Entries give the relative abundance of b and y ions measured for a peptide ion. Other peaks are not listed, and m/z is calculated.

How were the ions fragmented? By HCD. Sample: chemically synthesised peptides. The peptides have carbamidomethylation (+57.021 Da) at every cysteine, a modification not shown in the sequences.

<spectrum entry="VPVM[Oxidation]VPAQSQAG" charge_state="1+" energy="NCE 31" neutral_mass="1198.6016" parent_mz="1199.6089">
<mzs>197.128 296.197 443.232 490.226 542.301 639.353 658.315 710.391 757.384 838.449 1053.540 1124.577</mzs>
<intensities>60 60 799 60 500 30 999 60 130 100 60 40</intensities>
<assignment>"b2" "b3" "b4" "y5" "b5" "b6" "y7" "b7" "y8" "b8" "b10" "b11"</assignment>
</spectrum>

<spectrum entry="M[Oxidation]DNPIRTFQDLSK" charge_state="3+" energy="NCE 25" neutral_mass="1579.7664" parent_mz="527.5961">
<mzs>147.113 234.145 263.070 347.229 372.179 377.113 422.703 462.256 497.769 554.311 590.314 602.838 617.780 659.859 717.373 737.383 838.430</mzs>
<intensities>38 38 230 77 38 135 19 58 211 58 154 999 58 538 307 19 38</intensities>
<assignment>"y1" "y2" "b2" "y3" "b6++" "b3" "b7++" "y4" "y8++" "y9++" "y5" "y10++" "b10++" "y11++" "y12++" "y6" "y7"</assignment>
</spectrum>

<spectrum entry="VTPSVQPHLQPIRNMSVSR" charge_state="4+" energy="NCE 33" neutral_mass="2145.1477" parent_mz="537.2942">
<mzs>175.119 201.123 448.251 479.930 480.269 512.281 530.290 554.967 587.990 594.319 617.000 649.351 650.861 693.335 719.391 767.917 831.946 881.481 924.997 973.523</mzs>
<intensities>70 190 20 80 50 190 210 20 40 90 180 230 200 20 130 999 170 80 120 10</intensities>
<assignment>"y1" "b2" "y4" "y12+++" "b9++" "y13+++" "y9++" "y14+++" "y15+++" "y10++" "y16+++" "y17+++" "y11++" "y6" "y12++" "y13++" "y14++" "y15++" "y16++" "y17++"</assignment>
</spectrum>

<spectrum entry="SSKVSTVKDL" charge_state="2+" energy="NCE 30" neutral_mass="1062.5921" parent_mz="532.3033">
<mzs>132.102 175.071 247.129 303.166 375.224 402.235 445.271 466.756 474.292 488.787 590.314 662.372 689.383 761.440 889.535</mzs>
<intensities>143 95 428 190 380 476 333 999 95 143 143 619 333 428 95</intensities>
<assignment>"y1" "b2" "y2" "b3" "y3" "b4" "y8++" "b9++" "y4" "y9++" "b6" "y6" "b7" "y7" "y8"</assignment>
</spectrum>